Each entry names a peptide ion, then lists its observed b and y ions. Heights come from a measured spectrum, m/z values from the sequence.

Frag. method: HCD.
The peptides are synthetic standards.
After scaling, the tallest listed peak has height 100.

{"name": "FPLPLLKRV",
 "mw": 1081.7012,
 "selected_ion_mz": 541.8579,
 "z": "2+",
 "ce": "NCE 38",
 "data": [[118.086,1,"y1"],[245.128,28,"b2"],[274.187,3,"y2"],[314.729,1,"y5++"],[358.213,3,"b3"],[363.255,27,"y6++"],[402.282,4,"y3"],[419.797,2,"y7++"],[468.324,1,"y8++"],[515.366,14,"y4"],[628.450,10,"y5"],[725.503,100,"y6"],[838.587,24,"y7"],[935.640,9,"y8"]]}

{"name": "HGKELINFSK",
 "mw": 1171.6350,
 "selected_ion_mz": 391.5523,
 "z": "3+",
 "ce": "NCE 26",
 "data": [[147.113,21,"y1"],[162.095,1,"b3++"],[195.088,9,"b2"],[226.616,10,"b4++"],[234.145,35,"y2"],[248.132,1,"y4++"],[283.158,31,"b5++"],[304.674,4,"y5++"],[323.183,9,"b3"],[339.700,14,"b6++"],[361.216,1,"y6++"],[381.213,33,"y3"],[396.722,6,"b7++"],[452.225,14,"b4"],[470.256,6,"b8++"],[489.785,1,"y8++"],[495.256,100,"y4"],[513.772,9,"b9++"],[518.295,12,"y9++"],[565.309,34,"b5"],[608.340,41,"y5"],[678.393,8,"b6"],[721.424,9,"y6"],[792.436,4,"b7"],[850.467,7,"y7"]]}

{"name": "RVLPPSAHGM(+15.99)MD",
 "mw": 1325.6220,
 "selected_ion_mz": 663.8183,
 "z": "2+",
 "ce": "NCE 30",
 "data": [[256.177,6,"b2"],[265.085,7,"y2"],[369.261,67,"b3"],[412.121,7,"y3"],[429.751,26,"b8++"],[458.262,100,"b9++"],[466.314,9,"b4"],[469.142,8,"y4"],[531.779,21,"b10++"],[563.366,3,"b5"],[597.300,25,"b11++"],[606.201,22,"y5"],[650.398,13,"b6"],[677.238,6,"y6"],[721.436,50,"b7"],[858.494,38,"b8"],[861.323,7,"y8"],[915.516,9,"b9"],[958.376,32,"y9"]]}

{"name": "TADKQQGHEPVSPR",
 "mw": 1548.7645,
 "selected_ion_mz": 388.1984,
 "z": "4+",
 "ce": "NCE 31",
 "data": [[173.092,14,"b2"],[175.119,20,"y1"],[272.172,30,"y2"],[278.166,36,"y5++"],[359.204,54,"y3"],[421.558,4,"y11+++"],[433.709,13,"b8++"],[458.272,19,"y4"],[459.901,10,"y12+++"],[483.580,21,"y13+++"],[498.231,13,"b9++"],[503.757,4,"y9++"],[546.757,11,"b10++"],[555.325,100,"y5"],[631.834,8,"y11++"],[684.367,11,"y6"],[878.448,4,"y8"]]}

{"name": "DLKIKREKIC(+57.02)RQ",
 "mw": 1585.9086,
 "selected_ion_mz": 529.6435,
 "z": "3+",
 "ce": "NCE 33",
 "data": [[147.076,53,"y1"],[229.118,6,"b2"],[352.697,2,"y5++"],[357.213,6,"b3"],[442.272,3,"b7++"],[463.208,3,"y3"],[495.269,8,"y7++"],[506.319,4,"b8++"],[559.317,44,"y8++"],[576.292,8,"y4"],[615.859,100,"y9++"],[679.906,77,"y10++"],[704.387,4,"y5"],[833.430,3,"y6"]]}

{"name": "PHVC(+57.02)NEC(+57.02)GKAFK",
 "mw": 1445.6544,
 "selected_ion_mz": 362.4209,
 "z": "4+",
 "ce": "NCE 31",
 "data": [[118.063,1,"b2++"],[147.113,25,"y1"],[235.119,100,"b2"],[247.613,1,"b4++"],[275.671,5,"y5++"],[294.181,10,"y2"],[334.187,16,"b3"],[355.686,7,"y6++"],[365.218,16,"y3"],[420.208,1,"y7++"],[493.313,2,"y4"],[494.218,5,"b4"],[550.335,10,"y5"],[557.244,1,"y9++"],[608.261,2,"b5"],[675.308,2,"y11++"],[710.365,5,"y6"],[839.408,1,"y7"]]}

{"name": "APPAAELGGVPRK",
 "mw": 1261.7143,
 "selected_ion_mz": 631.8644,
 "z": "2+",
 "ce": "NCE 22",
 "data": [[147.113,3,"y1"],[169.097,43,"b2"],[266.150,6,"b3"],[337.187,13,"b4"],[400.267,41,"y3"],[408.224,15,"b5"],[537.267,17,"b6"],[547.819,75,"y11++"],[596.346,90,"y12++"],[613.378,46,"y6"],[650.351,46,"b7"],[707.372,13,"b8"],[726.462,16,"y7"],[764.394,4,"b9"],[855.505,22,"y8"],[863.462,24,"b10"],[926.542,15,"y9"],[997.579,4,"y10"],[1094.632,100,"y11"]]}

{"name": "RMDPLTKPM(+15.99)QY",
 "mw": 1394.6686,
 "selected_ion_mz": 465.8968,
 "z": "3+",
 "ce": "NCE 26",
 "data": [[182.081,21,"y1"],[202.092,1,"b3++"],[250.618,3,"b4++"],[288.149,2,"b2"],[307.160,2,"b5++"],[310.140,3,"y2"],[357.684,2,"b6++"],[392.189,1,"y6++"],[403.176,73,"b3"],[470.258,1,"b8++"],[497.257,2,"y8++"],[500.229,100,"b4"],[543.775,12,"b9++"],[554.228,18,"y4"],[607.805,14,"b10++"],[613.313,16,"b5"],[682.323,6,"y5"],[714.360,10,"b6"],[783.371,35,"y6"],[842.455,2,"b7"],[896.455,1,"y7"]]}

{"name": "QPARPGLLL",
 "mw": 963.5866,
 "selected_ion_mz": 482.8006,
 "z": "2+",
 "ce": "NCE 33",
 "data": [[132.102,90,"y1"],[245.186,60,"y2"],[360.711,5,"b7++"],[417.253,100,"b8++"],[418.771,3,"y8++"],[512.344,22,"y5"],[668.445,12,"y6"],[720.415,6,"b7"],[739.482,73,"y7"],[833.499,6,"b8"],[836.535,28,"y8"]]}

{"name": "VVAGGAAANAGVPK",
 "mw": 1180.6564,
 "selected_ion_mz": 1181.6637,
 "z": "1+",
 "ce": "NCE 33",
 "data": [[147.113,10,"y1"],[199.144,8,"b2"],[244.166,100,"y2"],[270.181,6,"b3"],[327.203,7,"b4"],[343.234,19,"y3"],[384.224,14,"b5"],[400.255,22,"y4"],[455.261,45,"b6"],[471.293,27,"y5"],[526.298,61,"b7"],[585.336,27,"y6"],[597.336,45,"b8"],[656.373,19,"y7"],[711.378,27,"b9"],[727.410,14,"y8"],[782.416,47,"b10"],[839.437,56,"b11"],[855.468,6,"y10"],[912.490,15,"y11"],[938.505,24,"b12"],[983.527,11,"y12"]]}

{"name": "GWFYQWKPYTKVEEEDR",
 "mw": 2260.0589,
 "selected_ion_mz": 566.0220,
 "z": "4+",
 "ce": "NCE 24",
 "data": [[175.119,1,"y1"],[244.108,26,"b2"],[290.146,1,"y2"],[388.675,1,"y6++"],[391.176,2,"b3"],[419.188,1,"y3"],[422.538,1,"y10+++"],[452.722,1,"y7++"],[465.237,1,"y11+++"],[498.740,1,"b7++"],[503.246,1,"y8++"],[527.263,1,"y12+++"],[547.266,1,"b8++"],[548.231,1,"y4"],[569.949,3,"y13+++"],[584.778,1,"y9++"],[624.304,24,"y14+++"],[633.304,10,"y10++"],[673.327,100,"y15+++"],[677.274,2,"y5"],[697.352,2,"y11++"],[735.353,1,"y16+++"],[743.369,1,"b11++"],[776.342,2,"y6"],[790.391,3,"y12++"],[854.420,2,"y13++"],[868.378,1,"b6"],[904.437,1,"y7"],[1005.485,1,"y8"],[1265.601,1,"y10"]]}

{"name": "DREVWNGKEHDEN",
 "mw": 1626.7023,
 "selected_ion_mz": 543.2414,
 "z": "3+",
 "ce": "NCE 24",
 "data": [[133.061,47,"y1"],[262.103,17,"y2"],[343.666,25,"b5++"],[414.678,10,"y7++"],[429.199,5,"b7++"],[471.699,11,"y8++"],[500.246,68,"b4"],[514.189,9,"y4"],[557.767,8,"b9++"],[626.297,55,"b10++"],[643.232,18,"y5"],[683.810,100,"b11++"],[686.326,34,"b5"],[748.332,96,"b12++"],[771.327,6,"y6"],[800.369,11,"b6"],[828.348,28,"y7"],[942.391,9,"y8"]]}